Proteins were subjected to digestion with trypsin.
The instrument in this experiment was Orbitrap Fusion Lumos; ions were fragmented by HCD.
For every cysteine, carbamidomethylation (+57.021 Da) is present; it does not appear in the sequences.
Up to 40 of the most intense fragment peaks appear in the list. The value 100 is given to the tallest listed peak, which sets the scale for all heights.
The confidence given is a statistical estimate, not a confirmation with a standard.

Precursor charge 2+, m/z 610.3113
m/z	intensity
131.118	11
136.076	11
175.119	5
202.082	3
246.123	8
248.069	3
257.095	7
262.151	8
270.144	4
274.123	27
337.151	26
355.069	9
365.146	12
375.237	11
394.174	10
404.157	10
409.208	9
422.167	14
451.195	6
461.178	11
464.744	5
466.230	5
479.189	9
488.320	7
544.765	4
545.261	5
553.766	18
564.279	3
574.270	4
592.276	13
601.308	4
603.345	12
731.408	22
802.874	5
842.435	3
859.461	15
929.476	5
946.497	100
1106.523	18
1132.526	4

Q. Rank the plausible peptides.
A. ICSQQDILSR, probability 0.99

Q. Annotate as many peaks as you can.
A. y1 (175.12), y2 (262.15), y3 (375.24), y4 (488.32), y5 (603.35), y6 (731.41), y7 (859.46), y8 (946.50), y9 (1106.52), y9^2 (553.77), b2 (274.12), y7-NH3 (842.44), y8-NH3 (929.48), y8-H2O^2 (464.74), y9-H2O^2 (544.77), y9-NH3^2 (545.26), a2 (246.12), precursor-H2O^2 (601.31), internal CS (248.07)

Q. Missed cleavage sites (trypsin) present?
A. No missed cleavages.